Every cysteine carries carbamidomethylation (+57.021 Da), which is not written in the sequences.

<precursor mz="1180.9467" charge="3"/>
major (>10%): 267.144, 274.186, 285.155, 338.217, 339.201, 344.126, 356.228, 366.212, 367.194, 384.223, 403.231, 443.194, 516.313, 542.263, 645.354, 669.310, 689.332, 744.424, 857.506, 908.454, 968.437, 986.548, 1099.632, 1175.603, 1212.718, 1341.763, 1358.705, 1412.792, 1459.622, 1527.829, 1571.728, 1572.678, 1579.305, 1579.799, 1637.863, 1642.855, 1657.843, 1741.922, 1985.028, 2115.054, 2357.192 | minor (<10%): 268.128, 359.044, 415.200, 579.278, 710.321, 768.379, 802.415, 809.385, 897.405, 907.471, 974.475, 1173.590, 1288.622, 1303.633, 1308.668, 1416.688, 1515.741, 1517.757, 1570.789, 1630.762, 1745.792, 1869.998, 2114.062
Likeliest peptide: QVGVPDMVVFLNKEDQVDDAELLELVELEVR
Assignment confidence: 99%
Modifications: none
Formula: C156H254N38O53S
Theoretical neutral mass: 3539.8069 Da
Error: +3.2 ppm
Share of listed intensity explained: 67%
Bonds covered: 20 of 30
Measured neutral mass: 3539.818 Da
Stretches of unproven order: Q1-G3, P5-V9, F10-K13, V30-R31
Peak annotations:
mz,ion
267.144,b3-H2O
268.128,b3-NH3
274.186,y2
285.155,b3
344.126,internal PDM
356.228,a4
366.212,b4-H2O
367.194,b4-NH3
384.223,b4
403.231,y3
443.194,internal VPDM
516.313,y4
542.263,internal PDMVV
579.278,b6-NH3
645.354,y5
689.332,internal PDMVVF
710.321,b7-NH3
744.424,y6
809.385,b8-NH3
857.506,y7
907.471,b9-H2O
908.454,b9-NH3
986.548,y8
1099.632,y9
1212.718,y10
1308.668,y22++
1341.763,y11
1412.792,y12
1527.829,y13
1570.789,y27-NH3++
1579.305,y27++
1642.855,y14
1741.922,y15
1869.998,y16
1985.028,y17
2114.062,y18
2115.054,y18 isotope

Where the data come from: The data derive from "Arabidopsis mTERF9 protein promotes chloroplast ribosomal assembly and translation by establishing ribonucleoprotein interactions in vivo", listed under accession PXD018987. The sample comes from Arabidopsis thaliana. Protein cleavage by trypsin. Mass spectrometer used: Q Exactive.